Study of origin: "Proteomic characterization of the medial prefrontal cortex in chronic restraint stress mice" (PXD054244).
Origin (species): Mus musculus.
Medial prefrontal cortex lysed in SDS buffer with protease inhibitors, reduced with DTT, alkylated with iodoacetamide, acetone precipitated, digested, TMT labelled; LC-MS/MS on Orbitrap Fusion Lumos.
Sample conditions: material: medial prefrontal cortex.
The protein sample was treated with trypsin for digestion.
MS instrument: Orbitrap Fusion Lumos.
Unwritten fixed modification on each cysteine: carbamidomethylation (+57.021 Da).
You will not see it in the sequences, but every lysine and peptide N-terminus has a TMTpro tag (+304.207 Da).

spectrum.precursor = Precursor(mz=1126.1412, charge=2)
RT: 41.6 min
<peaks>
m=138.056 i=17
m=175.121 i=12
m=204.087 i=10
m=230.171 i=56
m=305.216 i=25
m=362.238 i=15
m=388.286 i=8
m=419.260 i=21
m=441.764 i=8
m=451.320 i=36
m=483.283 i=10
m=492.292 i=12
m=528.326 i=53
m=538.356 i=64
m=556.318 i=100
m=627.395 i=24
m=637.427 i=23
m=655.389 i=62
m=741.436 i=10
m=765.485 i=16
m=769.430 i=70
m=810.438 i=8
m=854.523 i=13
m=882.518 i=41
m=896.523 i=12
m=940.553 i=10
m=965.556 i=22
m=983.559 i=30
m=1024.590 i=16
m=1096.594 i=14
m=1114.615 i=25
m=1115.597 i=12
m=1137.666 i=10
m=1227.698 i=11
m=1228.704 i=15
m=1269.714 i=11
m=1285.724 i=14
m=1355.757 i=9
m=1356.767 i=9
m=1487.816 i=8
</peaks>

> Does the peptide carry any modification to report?
Negative.

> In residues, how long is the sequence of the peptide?
Peptide length = 16 residues.

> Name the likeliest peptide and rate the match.
1. GGHVNLTMLGAMQVSK [0.99]

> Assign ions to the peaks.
[(305.216, "whole tag"), (362.238, "b1"), (419.260, "b2"), (451.320, "y1"), (528.326, "a3"), (538.356, "y2"), (556.318, "b3"), (627.395, "a4"), (637.427, "y3"), (655.389, "b4"), (741.436, "a5"), (765.485, "y4"), (769.430, "b5"), (854.523, "a6"), (882.518, "b6"), (896.523, "y5"), (965.556, "b7-H2O"), (983.559, "b7"), (1024.590, "y7"), (1096.594, "b8-H2O"), (1114.615, "b8"), (1137.666, "y8"), (1227.698, "b9"), (1228.704, "b9 isotope"), (1355.757, "b11"), (1356.767, "b11 isotope")]